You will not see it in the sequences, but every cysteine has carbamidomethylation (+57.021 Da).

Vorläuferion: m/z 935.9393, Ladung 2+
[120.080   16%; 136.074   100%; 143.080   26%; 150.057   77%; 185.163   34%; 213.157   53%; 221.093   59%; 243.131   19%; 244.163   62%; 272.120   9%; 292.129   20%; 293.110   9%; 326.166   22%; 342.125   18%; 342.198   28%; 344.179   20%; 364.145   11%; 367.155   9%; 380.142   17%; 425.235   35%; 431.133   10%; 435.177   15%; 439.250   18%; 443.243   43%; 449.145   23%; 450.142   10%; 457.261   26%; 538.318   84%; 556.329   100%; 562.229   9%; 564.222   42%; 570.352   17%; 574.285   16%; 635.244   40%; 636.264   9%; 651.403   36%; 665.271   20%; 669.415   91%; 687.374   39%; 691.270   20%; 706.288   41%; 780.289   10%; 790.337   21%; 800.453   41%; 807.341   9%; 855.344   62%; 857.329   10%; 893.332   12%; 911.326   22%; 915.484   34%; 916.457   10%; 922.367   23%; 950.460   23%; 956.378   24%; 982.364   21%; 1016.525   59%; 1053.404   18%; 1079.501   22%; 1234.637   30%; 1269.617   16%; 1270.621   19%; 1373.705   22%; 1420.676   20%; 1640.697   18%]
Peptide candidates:
1. VIETLLMDTPSSYEAAM, very high, 99%
Modified residues: none; Theoretical neutral mass: 1869.8740 Da; Mass error: -5.3 ppm; Explained intensity: 66%; Bond coverage: 11 of 16; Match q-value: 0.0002; Protein: Uteroglobin (SCGB1A1, P11684); Protein positions: 30-46; Taxon: Homo sapiens; Peptide ends: one end was not made by the enzyme; Stretches of unproven order: V1-I2, P10-E14
Peak assignments:
Y immonium 136.07
internal AA 143.08
y1 150.06
a2 185.16
b2 213.16
y2 221.09
internal IE 243.13
internal PSS 272.12
y3 292.13
internal YE 293.11
internal IET-H2O 326.17
b3 342.20
internal IET 344.18
internal YEA 364.15
internal SYE 380.14
b4-H2O 425.24
b4 443.24
internal IETL 457.26
b5-H2O 538.32
b5 556.33
internal PSSYE 564.22
b6-H2O 651.40
b6 669.42
b7 800.45
y8 855.34
b8 915.48
y9 956.38
b9 1016.53
y10-H2O 1053.40
b12-H2O 1269.62
b12-H2O isotope 1270.62
y15-H2O 1640.70

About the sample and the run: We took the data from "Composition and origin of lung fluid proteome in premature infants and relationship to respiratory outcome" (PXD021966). Sampled organism(s): Homo sapiens. Digestion: trypsin. Fragment spectra were generated by HCD and measured on Q Exactive.